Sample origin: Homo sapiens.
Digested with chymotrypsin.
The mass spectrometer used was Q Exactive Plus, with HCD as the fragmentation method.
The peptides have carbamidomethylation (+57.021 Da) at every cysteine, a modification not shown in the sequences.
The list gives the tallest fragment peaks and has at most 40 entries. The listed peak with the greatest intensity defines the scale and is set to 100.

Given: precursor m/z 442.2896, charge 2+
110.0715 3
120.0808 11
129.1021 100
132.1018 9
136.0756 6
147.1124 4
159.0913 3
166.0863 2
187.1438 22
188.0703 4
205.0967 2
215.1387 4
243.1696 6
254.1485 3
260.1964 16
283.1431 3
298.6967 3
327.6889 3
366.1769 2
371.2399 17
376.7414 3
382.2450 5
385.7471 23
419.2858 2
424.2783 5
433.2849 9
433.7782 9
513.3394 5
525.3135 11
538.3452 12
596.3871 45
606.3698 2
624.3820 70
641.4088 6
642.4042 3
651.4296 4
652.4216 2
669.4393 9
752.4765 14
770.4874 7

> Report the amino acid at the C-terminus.
L/I, that is, leucine or isoleucine.

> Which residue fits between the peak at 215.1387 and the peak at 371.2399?
The difference is 156.1012, which corresponds to arginine (R), residue mass 156.1011.

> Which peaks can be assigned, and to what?
624.3820 -> b6 | 596.3871 -> a6 | 187.1438 -> a2 | 371.2399 -> b3 | 260.1964 -> y2 | 752.4765 -> b7 | 525.3135 -> b5 | 433.7782 -> prec-NH3(2+) | 669.4393 -> y6 | 132.1018 -> y1 | 433.2849 -> prec-H2O(2+) | 243.1696 -> y2-NH3 | 513.3394 -> y5 | 382.2450 -> internal PGVK | 215.1387 -> b2 | 254.1485 -> internal PGV | 376.7414 -> b7(2+) | 606.3698 -> b6-H2O

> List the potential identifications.
TLRPGVKL
Chance of being right: 0.98
Alternative assignments: none